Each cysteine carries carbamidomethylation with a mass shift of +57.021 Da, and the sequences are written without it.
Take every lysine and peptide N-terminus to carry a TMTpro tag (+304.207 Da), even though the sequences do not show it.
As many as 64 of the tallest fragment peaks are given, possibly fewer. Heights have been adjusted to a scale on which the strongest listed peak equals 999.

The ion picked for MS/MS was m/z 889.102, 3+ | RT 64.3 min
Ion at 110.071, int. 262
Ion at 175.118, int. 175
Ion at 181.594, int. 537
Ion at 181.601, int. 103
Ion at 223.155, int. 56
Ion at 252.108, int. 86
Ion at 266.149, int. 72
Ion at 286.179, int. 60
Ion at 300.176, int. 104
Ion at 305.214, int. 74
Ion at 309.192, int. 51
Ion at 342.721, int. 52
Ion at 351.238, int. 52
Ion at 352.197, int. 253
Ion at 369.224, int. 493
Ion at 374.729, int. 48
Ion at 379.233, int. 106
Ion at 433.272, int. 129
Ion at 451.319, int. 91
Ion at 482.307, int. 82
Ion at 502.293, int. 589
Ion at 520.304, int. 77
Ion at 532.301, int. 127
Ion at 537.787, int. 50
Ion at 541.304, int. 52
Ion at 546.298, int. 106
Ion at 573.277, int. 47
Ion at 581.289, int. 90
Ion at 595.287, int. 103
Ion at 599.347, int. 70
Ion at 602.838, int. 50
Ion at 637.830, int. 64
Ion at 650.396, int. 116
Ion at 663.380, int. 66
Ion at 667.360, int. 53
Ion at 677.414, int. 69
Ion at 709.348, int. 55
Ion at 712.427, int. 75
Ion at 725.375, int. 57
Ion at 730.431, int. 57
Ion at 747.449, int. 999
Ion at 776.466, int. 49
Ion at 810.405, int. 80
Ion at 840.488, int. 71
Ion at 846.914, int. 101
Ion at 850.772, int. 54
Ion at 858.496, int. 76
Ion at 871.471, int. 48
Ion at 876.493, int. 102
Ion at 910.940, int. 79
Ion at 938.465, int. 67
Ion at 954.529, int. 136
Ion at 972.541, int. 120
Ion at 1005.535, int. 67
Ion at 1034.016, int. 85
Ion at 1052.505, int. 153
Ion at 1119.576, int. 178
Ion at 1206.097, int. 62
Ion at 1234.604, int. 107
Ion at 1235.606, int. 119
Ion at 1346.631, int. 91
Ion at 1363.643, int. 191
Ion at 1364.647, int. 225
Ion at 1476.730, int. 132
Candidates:
- QS[Phospho]PLQNHLEDNEEPPALPPR: 99%
Formula: C106[13C]7H179N30[15N]2O40P | Monoisotopic mass: 2664.2870 Da | Matched intensity: 68% | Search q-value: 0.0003 | From protein: Hematopoietic lineage cell-specific protein (Hcls1, P49710) | Location: 332-351 | Species: Mus musculus
Peak annotations:
y7	747.449
b2-H3PO4	502.293
y3	369.224
immonium H	110.071
y3-NH3	352.197
y12 13C	1364.647
y12	1363.643
y10	1119.576
y1	175.118
b6	1052.505
b6-H3PO4	954.529
y13	1476.730
b1	433.272
y11 13C	1235.606
y6	650.396
y11	1234.604
internal PPAL	379.233
b7-H3PO4++	546.298
b7++	595.287
y8	876.493
internal NH	252.108
y4	482.307
b4	810.405
b13-H3PO4++	910.940
b4-H3PO4	712.427
whole tag	305.214
internal PPA	266.149
b5-H3PO4	840.488
b3-H3PO4	599.347
y9	1005.535
b5	938.465
b9-H3PO4++	667.360
b8-H3PO4++	602.838

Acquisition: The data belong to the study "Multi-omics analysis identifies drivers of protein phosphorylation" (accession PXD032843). The sample material stems from Mus musculus. The sample: strain: Collaborative Cross strains (mixed in multiplex); material: heart; treatment: fasted 6 hours; extract: Fe-NTA phosphopeptide enrichment; multiplexed samples: male and female mice of 58 Collaborative Cross strains plus pooled reference. Protease: trypsin. Acquired with HCD fragmentation.